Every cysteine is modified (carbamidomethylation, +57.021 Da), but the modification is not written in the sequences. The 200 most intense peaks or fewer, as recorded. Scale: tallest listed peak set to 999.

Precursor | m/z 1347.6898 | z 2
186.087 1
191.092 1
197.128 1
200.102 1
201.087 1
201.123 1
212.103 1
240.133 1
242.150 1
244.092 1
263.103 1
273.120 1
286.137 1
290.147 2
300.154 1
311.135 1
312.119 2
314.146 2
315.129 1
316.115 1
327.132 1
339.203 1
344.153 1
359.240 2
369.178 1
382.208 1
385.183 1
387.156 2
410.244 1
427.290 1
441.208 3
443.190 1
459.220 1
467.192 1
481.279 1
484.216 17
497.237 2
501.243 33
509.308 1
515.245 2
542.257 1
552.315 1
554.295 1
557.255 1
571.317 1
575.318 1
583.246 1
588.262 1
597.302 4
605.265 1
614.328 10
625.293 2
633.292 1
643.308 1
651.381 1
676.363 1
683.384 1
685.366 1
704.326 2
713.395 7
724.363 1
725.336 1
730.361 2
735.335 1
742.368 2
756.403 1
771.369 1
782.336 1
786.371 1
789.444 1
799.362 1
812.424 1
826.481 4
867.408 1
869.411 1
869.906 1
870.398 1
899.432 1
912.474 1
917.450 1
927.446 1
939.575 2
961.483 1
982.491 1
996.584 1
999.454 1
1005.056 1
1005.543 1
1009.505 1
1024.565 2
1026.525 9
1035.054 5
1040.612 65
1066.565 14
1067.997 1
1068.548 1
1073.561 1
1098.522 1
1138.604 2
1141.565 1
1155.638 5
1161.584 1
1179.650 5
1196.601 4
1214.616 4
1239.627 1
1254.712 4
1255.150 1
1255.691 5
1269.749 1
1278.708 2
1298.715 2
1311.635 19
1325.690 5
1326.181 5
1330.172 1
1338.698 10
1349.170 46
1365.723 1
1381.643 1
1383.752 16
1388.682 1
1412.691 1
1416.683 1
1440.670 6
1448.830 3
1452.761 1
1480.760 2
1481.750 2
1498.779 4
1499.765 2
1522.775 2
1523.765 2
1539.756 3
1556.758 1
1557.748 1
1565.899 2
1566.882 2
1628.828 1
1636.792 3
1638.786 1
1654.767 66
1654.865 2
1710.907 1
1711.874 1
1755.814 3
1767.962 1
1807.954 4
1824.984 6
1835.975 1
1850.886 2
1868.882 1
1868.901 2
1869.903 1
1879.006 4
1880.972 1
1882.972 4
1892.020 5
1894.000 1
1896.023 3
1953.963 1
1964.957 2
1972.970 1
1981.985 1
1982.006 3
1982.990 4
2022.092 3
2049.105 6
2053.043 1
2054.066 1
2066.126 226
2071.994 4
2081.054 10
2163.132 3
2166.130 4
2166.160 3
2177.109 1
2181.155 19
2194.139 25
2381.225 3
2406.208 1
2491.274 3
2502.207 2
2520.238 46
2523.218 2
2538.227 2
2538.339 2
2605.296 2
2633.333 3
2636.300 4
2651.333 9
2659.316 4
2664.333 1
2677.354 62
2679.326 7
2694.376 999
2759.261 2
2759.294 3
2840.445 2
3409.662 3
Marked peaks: 186.087 = b2, 242.150 = int. GIA, 273.120 = y2-NH3, 290.147 = y2, 314.146 = b3, 316.115 = int. AED, 327.132 = int. PND, 385.183 = b4, 427.290 = int. TLIV, 443.190 = int. NQAE, 484.216 = y4-NH3, 501.243 = y4, 597.302 = y5-NH3, 614.328 = y5, 713.395 = y6, 771.369 = a8, 782.336 = b8-NH3, 799.362 = b8, 826.481 = y7, 869.411 = b17-H2O++, 869.906 = b17-NH3++, 870.398 = b9, 982.491 = b19-H2O++, 1005.056 = y18++, 1024.565 = y19-H2O++, 1040.612 = y9, 1138.604 = y10-NH3, 1155.638 = y10, 1196.601 = b12, 1254.712 = y11, 1255.150 = y23++, 1311.635 = b13, 1338.698 = p-H2O++, 1383.752 = y12, 1440.670 = b14, 1480.760 = y13-H2O, 1481.750 = y13-NH3, 1498.779 = y13, 1539.756 = b15, 1654.767 = b16, 1654.865 = y14, 1755.814 = b17, 1767.962 = y15, 1807.954 = y16-NH3, 1824.984 = y16, 1850.886 = b18-H2O, 1868.901 = b18, 1869.903 = b18 M+1, 1879.006 = y17-NH3, 1896.023 = y17, 1964.957 = b19-NH3, 1981.985 = b19, 2049.105 = y19-NH3, 2066.126 = y19, 2081.054 = b20, 2163.132 = y20-H2O, 2177.109 = b21-NH3, 2181.155 = y20, 2194.139 = b21, 2381.225 = y22, 2491.274 = y23-H2O, 2694.376 = p
Likeliest peptide: ANQAEDGIAGLRDEVDTLIVIPNDR
ID confidence: 90%
Chemical formula: C113H188N34O42; Theoretical neutral mass: 2693.3620 Da; Error: +1.1 ppm; Share of listed intensity explained: 80%; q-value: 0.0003; Observed mass: 2693.365 Da; Stretches of unproven order: A1-N2, P22-N23, D24-R25

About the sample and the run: The biological material was derived from Streptomyces rimosus subsp. rimosus. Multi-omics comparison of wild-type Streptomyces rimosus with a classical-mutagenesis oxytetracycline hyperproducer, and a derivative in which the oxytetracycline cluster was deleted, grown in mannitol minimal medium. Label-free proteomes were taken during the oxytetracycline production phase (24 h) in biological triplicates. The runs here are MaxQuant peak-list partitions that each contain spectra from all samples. Conditions of this sample: material: cells. Proteolysis was carried out with trypsin. Recorded on Q Exactive HF. Where isotope peaks gave a fragment's charge, it was converted to its singly charged m/z.